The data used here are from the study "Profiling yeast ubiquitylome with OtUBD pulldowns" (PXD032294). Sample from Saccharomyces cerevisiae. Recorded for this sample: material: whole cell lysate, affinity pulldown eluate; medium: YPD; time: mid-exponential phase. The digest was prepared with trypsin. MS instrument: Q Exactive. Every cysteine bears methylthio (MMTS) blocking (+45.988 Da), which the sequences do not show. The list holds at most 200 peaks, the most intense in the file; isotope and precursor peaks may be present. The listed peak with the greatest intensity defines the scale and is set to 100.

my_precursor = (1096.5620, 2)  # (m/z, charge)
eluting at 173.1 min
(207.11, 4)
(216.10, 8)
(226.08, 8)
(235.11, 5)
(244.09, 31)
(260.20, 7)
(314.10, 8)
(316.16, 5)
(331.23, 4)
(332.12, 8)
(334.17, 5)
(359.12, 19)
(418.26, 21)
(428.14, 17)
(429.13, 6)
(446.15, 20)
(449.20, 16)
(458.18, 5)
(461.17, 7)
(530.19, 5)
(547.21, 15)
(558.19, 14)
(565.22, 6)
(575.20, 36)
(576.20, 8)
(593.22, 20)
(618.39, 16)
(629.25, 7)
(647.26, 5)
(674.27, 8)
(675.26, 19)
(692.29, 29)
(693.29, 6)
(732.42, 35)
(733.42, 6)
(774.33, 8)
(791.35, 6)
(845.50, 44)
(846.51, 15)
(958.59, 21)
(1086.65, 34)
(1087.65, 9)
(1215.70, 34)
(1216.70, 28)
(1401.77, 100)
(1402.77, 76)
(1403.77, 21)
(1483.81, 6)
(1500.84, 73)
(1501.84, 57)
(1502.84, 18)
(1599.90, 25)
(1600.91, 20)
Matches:
1. NEDSFVVWEQIINSLSALK (prob. 0.99)
Mods: none
Formula: C99H154N24O32
Precursor error: -3.0 ppm
From protein: Alanine/arginine aminopeptidase (AAP1, P37898)
Position in protein: 582-600
Protein's organism: Saccharomyces cerevisiae
Order taken from the database: N1-E2, S14-L15, L18-K19
Peak labels: 207.11 internal-SF-CO, 216.10 a_2, 226.08 b_2-H2O, 235.11 internal-SF, 244.09 b_2, 260.20 y_2, 316.16 internal-SFV-H2O, 331.23 y_3, 334.17 internal-SFV, 359.12 b_3, 418.26 y_4, 428.14 b_4-H2O, 429.13 b_4-NH3, 446.15 b_4, 449.20 internal-DSFV, 565.22 a_5, 575.20 b_5-H2O, 593.22 b_5, 618.39 y_6, 674.27 b_6-H2O, 675.26 b_6-NH3, 692.29 b_6, 693.29 b_6 iso1, 732.42 y_7, 733.42 y_7 iso1, 774.33 b_7-NH3, 791.35 b_7, 845.50 y_8, 958.59 y_9, 1086.65 y_10, 1087.65 y_10 iso1, 1215.70 y_11, 1216.70 y_11 iso1, 1401.77 y_12, 1402.77 y_12 iso1, 1403.77 y_12 iso2, 1483.81 y_13-NH3, 1500.84 y_13, 1501.84 y_13 iso1, 1502.84 y_13 iso2, 1599.90 y_14, 1600.91 y_14 iso1